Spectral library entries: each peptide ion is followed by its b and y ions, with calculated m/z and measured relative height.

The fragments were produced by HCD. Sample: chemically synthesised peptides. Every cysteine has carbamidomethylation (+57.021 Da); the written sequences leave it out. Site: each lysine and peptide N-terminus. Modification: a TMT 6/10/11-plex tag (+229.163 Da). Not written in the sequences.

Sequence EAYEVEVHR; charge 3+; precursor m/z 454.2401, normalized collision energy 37
x=156.593 y=70 y2^2+
x=175.119 y=480 y1
x=206.127 y=40 y3^2+
x=270.648 y=10 y4^2+
x=312.178 y=260 y2
x=320.182 y=30 y5^2+
x=359.213 y=380 b1
x=411.246 y=420 y3
x=430.250 y=1000 b2
x=540.289 y=560 y4
x=593.313 y=640 b3
x=639.357 y=230 y5
x=722.356 y=540 b4
x=768.400 y=50 y6
x=821.424 y=50 b5
x=950.467 y=20 b6

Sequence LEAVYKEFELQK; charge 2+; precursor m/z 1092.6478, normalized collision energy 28
x=343.254 y=490 b1
x=376.276 y=1000 y1
x=472.297 y=840 b2
x=504.334 y=650 y2
x=543.334 y=810 b3
x=617.418 y=890 y3
x=642.402 y=990 b4
x=646.387 y=110 b7^2+
x=690.419 y=190 y7^2+
x=719.921 y=50 b8^2+
x=746.461 y=400 y4
x=771.950 y=400 y8^2+
x=784.442 y=390 b9^2+
x=805.466 y=500 b5
x=821.484 y=260 y9^2+
x=840.984 y=320 b10^2+
x=857.003 y=740 y10^2+
x=893.529 y=690 y5
x=905.014 y=520 b11^2+
x=921.524 y=480 y11^2+
x=1022.572 y=640 y6
x=1162.724 y=580 b6
x=1291.766 y=620 b7
x=1379.830 y=560 y7
x=1438.835 y=310 b8
x=1542.893 y=820 y8
x=1567.877 y=790 b9
x=1641.962 y=300 y9
x=1680.961 y=370 b10
x=1712.999 y=330 y10
x=1809.020 y=430 b11
x=1842.041 y=300 y11

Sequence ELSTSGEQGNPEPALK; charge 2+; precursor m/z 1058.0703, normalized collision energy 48
x=359.213 y=1000 b1
x=376.276 y=390 y1
x=472.297 y=340 b2
x=489.360 y=190 y2
x=559.329 y=250 b3
x=657.450 y=240 y4
x=660.377 y=110 b4
x=747.409 y=90 b5
x=804.430 y=100 b6
x=883.545 y=30 y6
x=933.473 y=90 b7
x=1061.531 y=30 b8
x=1118.553 y=20 b9
x=1232.596 y=20 b10

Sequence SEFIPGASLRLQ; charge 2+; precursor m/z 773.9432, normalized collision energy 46
x=147.076 y=100 y1
x=260.160 y=70 y2
x=317.202 y=230 b1
x=416.262 y=40 y3
x=446.245 y=1000 b2
x=529.346 y=40 y4
x=593.313 y=840 b3
x=616.378 y=30 y5
x=644.367 y=10 b10^2+
x=687.415 y=20 y6
x=706.397 y=390 b4
x=744.436 y=30 y7
x=841.489 y=210 y8
x=860.472 y=70 b6
x=931.509 y=30 b7
x=954.573 y=30 y9
x=1018.541 y=20 b8
x=1101.641 y=50 y10
x=1131.625 y=10 b9
x=1230.684 y=10 y11

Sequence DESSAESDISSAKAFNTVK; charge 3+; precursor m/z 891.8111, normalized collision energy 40
x=345.197 y=470 b1
x=376.276 y=700 y1
x=474.240 y=360 b2
x=475.344 y=210 y2
x=561.272 y=220 b3
x=576.392 y=190 y3
x=633.403 y=90 y7^2+
x=648.304 y=300 b4
x=668.921 y=60 y8^2+
x=690.435 y=280 y4
x=712.437 y=70 y9^2+
x=719.341 y=290 b5
x=755.953 y=110 y10^2+
x=812.495 y=250 y11^2+
x=837.503 y=280 y5
x=848.383 y=340 b6
x=883.446 y=260 b13^2+
x=908.540 y=350 y6
x=913.525 y=80 y13^2+
x=918.965 y=120 b14^2+
x=978.046 y=30 y14^2+
x=992.499 y=90 b15^2+
x=1013.565 y=20 y15^2+
x=1049.521 y=130 b16^2+
x=1050.443 y=1000 b8
x=1057.081 y=50 y16^2+
x=1100.045 y=60 b17^2+
x=1163.526 y=160 b9
x=1165.118 y=40 y18^2+
x=1250.559 y=150 b10
x=1265.798 y=60 y7
x=1337.591 y=70 b11
x=1408.628 y=60 b12
x=1423.867 y=40 y9
x=1510.899 y=50 y10

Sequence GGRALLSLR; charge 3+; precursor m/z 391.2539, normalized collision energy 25
x=175.119 y=980 y1
x=244.663 y=70 y4^2+
x=250.661 y=670 b3^2+
x=286.179 y=120 b4^2+
x=287.192 y=30 b1
x=288.203 y=70 y2
x=342.721 y=90 b5^2+
x=344.213 y=60 b2
x=375.235 y=790 y3
x=399.263 y=210 b6^2+
x=442.779 y=1000 b7^2+
x=443.285 y=440 y8^2+
x=488.319 y=870 y4
x=499.321 y=970 b8^2+
x=500.314 y=260 b3
x=601.403 y=290 y5
x=672.440 y=400 y6
x=884.552 y=90 b7